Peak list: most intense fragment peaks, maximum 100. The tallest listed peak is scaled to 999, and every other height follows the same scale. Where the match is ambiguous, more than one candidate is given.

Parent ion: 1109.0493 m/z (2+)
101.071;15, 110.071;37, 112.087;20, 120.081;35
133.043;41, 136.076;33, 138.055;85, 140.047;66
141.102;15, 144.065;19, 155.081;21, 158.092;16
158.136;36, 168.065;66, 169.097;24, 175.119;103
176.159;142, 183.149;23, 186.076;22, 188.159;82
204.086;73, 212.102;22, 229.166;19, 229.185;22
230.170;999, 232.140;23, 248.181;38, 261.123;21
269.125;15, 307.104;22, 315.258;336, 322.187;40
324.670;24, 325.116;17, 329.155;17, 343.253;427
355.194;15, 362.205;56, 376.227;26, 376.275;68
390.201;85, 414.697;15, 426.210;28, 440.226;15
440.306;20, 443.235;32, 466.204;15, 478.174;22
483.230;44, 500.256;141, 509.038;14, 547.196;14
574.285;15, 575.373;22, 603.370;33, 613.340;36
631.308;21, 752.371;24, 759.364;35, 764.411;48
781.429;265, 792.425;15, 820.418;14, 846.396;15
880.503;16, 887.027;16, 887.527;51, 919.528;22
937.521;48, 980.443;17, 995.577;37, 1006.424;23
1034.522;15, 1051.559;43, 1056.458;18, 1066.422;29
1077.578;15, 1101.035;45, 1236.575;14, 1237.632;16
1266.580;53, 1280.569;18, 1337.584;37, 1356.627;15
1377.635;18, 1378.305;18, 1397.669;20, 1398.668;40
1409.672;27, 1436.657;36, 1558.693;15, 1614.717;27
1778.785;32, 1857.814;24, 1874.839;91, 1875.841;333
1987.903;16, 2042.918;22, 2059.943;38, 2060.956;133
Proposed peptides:
- (+229.16)-LPYGC(+57.02)C(+57.02)WNGVPAIGPNGR, confident, 99%
Modified residues: a TMT 6/10/11-plex tag on the N-terminus, carbamidomethylation on C5 and carbamidomethylation on C6
Theoretical neutral mass: 2216.0822 Da
Error: +0.8 ppm
Explained intensity: 56%
Bonds covered: 14 of 17
Observed mass: 2216.084 Da
Order taken from the database: G4-C5, P11-A12, P15-N16
Peak identities:
y1	175.12
y2	232.14
y4	443.24
y5	500.26
y6	613.34
y8	781.43
y9	880.50
y10	937.52
y11	1051.56
y12	1237.63
y13	1397.67
y15	1614.72
y17	1874.84
b1	343.25
b2	440.31
b3	603.37
b5	820.42
b6	980.44
b8	1280.57
b9	1337.58
b10	1436.66
y1-NH3	158.09
y3-NH3	329.16
y4-NH3	426.21
y5-NH3	483.23
y8-NH3	764.41
y11-NH3	1034.52
y17-NH3	1857.81
a1	315.26
a3	575.37
a5	792.43
int GPN	269.13
int PYGC(+57.02)	478.17
imm. R-NH3	112.09
imm. C(cam)	133.04
imm. Y	136.08
tag ion	230.17

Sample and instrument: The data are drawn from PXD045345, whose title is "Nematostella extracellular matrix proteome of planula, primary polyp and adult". The sample derives from Nematostella vectensis. Experimental condition: material: decellularized mesoglea (extracellular matrix). The proteins were cleaved with trypsin. MS instrument: Q Exactive.